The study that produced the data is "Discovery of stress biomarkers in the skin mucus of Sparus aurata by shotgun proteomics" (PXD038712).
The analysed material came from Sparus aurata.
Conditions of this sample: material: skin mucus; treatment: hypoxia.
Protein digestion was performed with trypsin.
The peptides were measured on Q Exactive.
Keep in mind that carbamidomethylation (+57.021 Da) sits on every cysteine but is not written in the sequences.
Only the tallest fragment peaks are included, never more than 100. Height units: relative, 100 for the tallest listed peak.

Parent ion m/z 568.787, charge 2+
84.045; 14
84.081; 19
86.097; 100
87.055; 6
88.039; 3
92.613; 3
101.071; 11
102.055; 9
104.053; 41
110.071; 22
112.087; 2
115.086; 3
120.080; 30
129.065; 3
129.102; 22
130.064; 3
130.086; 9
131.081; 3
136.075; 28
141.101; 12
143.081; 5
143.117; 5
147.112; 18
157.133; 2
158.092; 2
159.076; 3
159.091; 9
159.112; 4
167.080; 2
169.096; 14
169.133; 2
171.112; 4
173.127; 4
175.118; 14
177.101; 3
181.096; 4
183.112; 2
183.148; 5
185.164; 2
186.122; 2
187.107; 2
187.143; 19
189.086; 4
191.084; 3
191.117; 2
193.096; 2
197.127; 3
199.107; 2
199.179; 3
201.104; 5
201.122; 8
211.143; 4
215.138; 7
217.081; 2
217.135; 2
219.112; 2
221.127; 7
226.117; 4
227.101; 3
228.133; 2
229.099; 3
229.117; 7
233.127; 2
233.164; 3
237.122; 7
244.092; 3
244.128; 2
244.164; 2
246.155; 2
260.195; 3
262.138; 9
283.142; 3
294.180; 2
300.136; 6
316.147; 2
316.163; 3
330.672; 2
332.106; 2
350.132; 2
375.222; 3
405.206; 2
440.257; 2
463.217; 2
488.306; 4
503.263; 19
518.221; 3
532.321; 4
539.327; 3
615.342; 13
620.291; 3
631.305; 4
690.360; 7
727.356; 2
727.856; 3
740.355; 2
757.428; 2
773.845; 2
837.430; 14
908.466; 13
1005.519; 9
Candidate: MPAFSDLIDK
Reliability: 99%
Modifications: none
Elemental formula: C51H81N11O16S
Theoretical neutral mass: 1135.5583 Da
Peak assignments:
147.112 y1
262.138 y2
375.222 y3
488.306 y4
690.360 y6
837.430 y7
908.466 y8
1005.519 y9
503.263 y9^2+
229.099 b2
300.136 b3
129.102 y1-H2O
130.086 y1-NH3
244.128 y2-H2O
201.104 a2
141.101 internal PA-CO
169.096 internal PA
191.117 internal AF-CO
201.122 internal DL-CO
219.112 internal AF
229.117 internal DL
316.147 internal SDL
316.163 internal PAF
350.132 internal FSD
463.217 internal FSDL
518.221 internal PAFSD
631.305 internal PAFSDL
84.081 imm. K-NH3
86.097 imm. L/I
88.039 imm. D
104.053 imm. M
120.080 imm. F